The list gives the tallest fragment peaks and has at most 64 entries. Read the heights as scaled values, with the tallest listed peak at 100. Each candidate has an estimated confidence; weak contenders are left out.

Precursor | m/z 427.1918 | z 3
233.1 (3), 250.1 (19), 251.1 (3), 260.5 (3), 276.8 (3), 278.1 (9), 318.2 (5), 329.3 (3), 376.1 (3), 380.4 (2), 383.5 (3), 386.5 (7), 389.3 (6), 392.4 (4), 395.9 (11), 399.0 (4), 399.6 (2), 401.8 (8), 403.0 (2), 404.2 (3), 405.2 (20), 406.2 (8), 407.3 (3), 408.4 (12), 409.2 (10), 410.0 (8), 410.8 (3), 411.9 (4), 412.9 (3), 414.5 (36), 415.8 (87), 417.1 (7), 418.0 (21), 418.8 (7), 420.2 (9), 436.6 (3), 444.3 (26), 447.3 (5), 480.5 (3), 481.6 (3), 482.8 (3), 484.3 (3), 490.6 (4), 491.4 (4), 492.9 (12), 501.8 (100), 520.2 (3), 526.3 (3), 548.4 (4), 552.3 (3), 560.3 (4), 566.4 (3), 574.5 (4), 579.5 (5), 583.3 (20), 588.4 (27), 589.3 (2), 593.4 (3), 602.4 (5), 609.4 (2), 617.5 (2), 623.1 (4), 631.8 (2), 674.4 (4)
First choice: NYDN(deam)DHPIYK
Estimated confidence: high, 98%
PTMs: deamidation on N4; Formula: C57H78N14O20; Calculated mass: 1278.5517 Da; Explained intensity: 37%; Bonds covered: 5 of 9; Source protein: non-reducing end alpha-L-arabinofuranosidase (SAMN02745229_01022, A0A1M5WEP8); Location: 199-208; Order not shown by the fragments: N4-D5, P7-K10
Peak identities:
a2 250.1
b2 278.1
y3-H2O 405.2
b7-H2O^2+ 420.2
y7^2+ 444.3
y8-H2O^2+ 492.9
y8^2+ 501.8
y4 520.2
y9^2+ 583.3
b5 623.1

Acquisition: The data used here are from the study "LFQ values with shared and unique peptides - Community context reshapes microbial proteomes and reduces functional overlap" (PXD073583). The sample: medium: YCFA medium. Protein digestion was performed with trypsin. Peptides were fragmented with CID. Expect fragment mass errors of up to 0.5 m/z.